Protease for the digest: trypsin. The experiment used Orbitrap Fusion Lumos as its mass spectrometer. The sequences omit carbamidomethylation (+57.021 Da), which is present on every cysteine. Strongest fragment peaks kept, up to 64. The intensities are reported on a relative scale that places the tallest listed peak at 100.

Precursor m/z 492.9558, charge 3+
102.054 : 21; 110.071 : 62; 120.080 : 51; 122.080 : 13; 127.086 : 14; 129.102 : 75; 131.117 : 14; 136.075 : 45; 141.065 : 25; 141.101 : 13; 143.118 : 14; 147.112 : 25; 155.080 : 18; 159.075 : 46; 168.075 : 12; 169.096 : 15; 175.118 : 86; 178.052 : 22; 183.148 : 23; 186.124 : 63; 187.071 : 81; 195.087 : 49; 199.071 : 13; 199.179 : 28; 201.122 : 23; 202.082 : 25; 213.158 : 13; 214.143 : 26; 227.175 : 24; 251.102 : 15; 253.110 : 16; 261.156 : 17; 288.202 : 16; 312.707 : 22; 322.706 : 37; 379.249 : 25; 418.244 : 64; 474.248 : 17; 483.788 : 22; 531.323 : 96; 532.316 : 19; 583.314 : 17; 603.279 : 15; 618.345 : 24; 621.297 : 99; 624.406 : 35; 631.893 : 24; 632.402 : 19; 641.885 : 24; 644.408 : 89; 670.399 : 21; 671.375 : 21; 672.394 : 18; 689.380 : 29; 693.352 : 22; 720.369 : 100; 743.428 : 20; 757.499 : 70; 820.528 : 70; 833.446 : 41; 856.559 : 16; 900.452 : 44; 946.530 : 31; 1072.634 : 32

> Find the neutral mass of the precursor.
In daltons, 1475.846, from (m/z − 1.00728) × 3.

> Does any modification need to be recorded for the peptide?
None.

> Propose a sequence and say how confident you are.
HGPISEVLLIKDR
Estimated confidence: 99%

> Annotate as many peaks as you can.
E immonium at 102.054 | H immonium at 110.071 | int. GP-28 at 127.086 | int. GP at 155.080 | y1 at 175.118 | b2 at 195.087 | int. LL-28 at 199.179 | int. IS at 201.122 | int. VL at 213.158 | int. LL at 227.175 | y5^2+ at 322.706 | y6^2+ at 379.249 | y3 at 418.244 | b5-18 at 474.248 | y4 at 531.323 | b6-18 at 603.279 | b6 at 621.297 | y11^2+ at 641.885 | y5 at 644.408 | y12^2+ at 670.399 | b7 at 720.369 | y6 at 757.499 | b8 at 833.446 | y7 at 856.559 | b9 at 946.530 | y9 at 1072.634

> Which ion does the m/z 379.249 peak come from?
Peak at m/z 379.249, assigned y6^2+: the last 6 residues (LLIKDR), charge 2+.

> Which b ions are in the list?
b2, b6, b7, b8 and b9.

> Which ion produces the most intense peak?
The ion at m/z 720.369 is b7, corresponding to the first 7 residues (HGPISEV), charge 1+.

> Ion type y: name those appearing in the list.
y1, y3, y4, y5, y6, y7, y9, y11 and y12.